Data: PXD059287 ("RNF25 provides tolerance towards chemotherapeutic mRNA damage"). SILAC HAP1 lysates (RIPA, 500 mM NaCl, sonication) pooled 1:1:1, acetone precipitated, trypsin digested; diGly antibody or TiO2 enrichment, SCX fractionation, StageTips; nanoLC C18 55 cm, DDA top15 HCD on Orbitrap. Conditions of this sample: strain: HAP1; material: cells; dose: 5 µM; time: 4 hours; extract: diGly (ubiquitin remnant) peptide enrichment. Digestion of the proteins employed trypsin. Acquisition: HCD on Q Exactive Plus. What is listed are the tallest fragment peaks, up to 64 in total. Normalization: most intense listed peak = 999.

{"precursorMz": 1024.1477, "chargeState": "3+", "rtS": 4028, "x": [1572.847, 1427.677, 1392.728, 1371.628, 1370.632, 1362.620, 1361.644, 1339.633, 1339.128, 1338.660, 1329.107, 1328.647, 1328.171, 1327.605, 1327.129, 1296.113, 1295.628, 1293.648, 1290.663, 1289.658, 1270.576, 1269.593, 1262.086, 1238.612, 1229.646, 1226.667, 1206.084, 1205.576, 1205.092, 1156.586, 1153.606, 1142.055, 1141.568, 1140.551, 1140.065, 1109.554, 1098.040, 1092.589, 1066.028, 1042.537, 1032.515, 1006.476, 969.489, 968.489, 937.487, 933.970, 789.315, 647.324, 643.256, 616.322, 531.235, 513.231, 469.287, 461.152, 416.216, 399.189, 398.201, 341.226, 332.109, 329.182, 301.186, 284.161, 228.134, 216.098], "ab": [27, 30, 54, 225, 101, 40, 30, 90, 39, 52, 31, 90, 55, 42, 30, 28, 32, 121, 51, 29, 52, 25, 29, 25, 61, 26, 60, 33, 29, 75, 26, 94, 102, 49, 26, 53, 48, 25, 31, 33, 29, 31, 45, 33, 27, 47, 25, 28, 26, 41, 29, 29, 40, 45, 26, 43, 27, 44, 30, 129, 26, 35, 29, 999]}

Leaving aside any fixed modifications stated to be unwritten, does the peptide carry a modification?
Affirmative: oxidation on M23 and a heavy SILAC label on K27.

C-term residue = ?
Residue: lysine (K).

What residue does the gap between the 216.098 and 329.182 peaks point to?
Subtraction gives 113.084, which matches the residue mass of leucine or isoleucine (L/I) (113.084).

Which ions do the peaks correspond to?
b2 at 216.098 | y24^2+ at 1371.628 | b3 at 329.182 | y11 at 1293.648 | y20^2+ at 1141.568 | y24-CH4SO^2+ at 1339.633 | y10 at 1156.586 | y11-CH4SO at 1229.646 | y21^2+ at 1206.084 | y12 at 1392.728 | y20-CH4SO^2+ at 1109.554 | y22^2+ at 1270.576 | y19^2+ at 1098.040 | y16^2+ at 933.970 | y17^2+ at 969.489 | internal-SDEE at 461.152 | y3 at 341.226 | b4-NH3 at 399.189 | y5 at 616.322 | y24-H2O^2+ at 1362.620 | y4 at 469.287 | y9 at 1042.537 | internal-SDE at 332.109 | y22-NH3^2+ at 1262.086 | internal-NI at 228.134 | b5-H2O at 513.231 | b5 at 531.235 | y11^2+ at 647.324 | y14-CH4SO at 1572.847 | y17-CH4SO^2+ at 937.487 | b4-H2O at 398.201 | a3 at 301.186 | b4 at 416.216 | b6-NH3 at 643.256 | b7 at 789.315 | y10-CH4SO at 1092.589

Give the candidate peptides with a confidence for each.
TNISDEESEQATEMLVHNAQNLM[Oxidation]QSVK[Label:13C(6)15N(2)]
Probability: 99%

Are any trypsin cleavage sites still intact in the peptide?
It has none.

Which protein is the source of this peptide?
Vinculin (VCL, P18206), residues 1077 to 1103.

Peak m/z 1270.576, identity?
The ion y22^2+ gives the peak at m/z 1270.576; it corresponds to the last 22 residues (EESEQATEMLVHNAQNLMQSVK), charge 2+.

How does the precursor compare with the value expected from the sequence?
The m/z calculates to 1024.1443, so the error is +3.3 ppm.